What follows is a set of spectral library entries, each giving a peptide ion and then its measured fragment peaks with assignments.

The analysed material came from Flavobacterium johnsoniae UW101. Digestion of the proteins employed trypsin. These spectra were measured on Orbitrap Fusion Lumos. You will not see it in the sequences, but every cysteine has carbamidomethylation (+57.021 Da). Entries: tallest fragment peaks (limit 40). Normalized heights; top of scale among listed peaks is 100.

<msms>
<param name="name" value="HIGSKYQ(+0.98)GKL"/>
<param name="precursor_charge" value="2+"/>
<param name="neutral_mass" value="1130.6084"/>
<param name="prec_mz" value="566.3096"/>
<productMz>110.071 129.102 138.066 178.133 186.123 206.128 223.155 251.150 260.196 273.155 290.161 317.218 418.207 436.218 446.260 497.781 500.763 509.768 523.297 547.249 549.300 557.305 609.323 622.281 668.349 678.344 732.366 735.365 737.417 750.375 768.386 815.402 824.447 845.447 863.459 872.422 880.485 881.469 976.542 994.552</productMz>
<h>52.4 24.5 5.0 6.2 13.8 2.8 100.0 54.1 5.7 2.6 2.8 10.4 5.7 6.2 4.7 2.6 22.5 11.4 3.5 3.3 4.1 5.0 7.2 6.7 6.8 5.5 2.6 3.6 2.9 32.3 6.0 12.4 3.1 4.9 18.8 7.0 3.5 78.0 3.1 25.8</h>
<annotation>"immonium H" "" "" "" "GK internal" "" "a2+" "b2+" "y2+" "GSK internal" "b3-H2O+" "y3+" "" "GSKY internal" "y4+" "y9++" "b9++" "" "b5+" "" "" "prec-H2O++" "y5+" "" "b6-H2O+" "" "" "" "y6+" "" "" "b7+" "y7+" "" "y8-H2O+" "b8+" "" "y8+" "y9-H2O+" "y9+"</annotation>
</msms>
Confidence: firm, 99%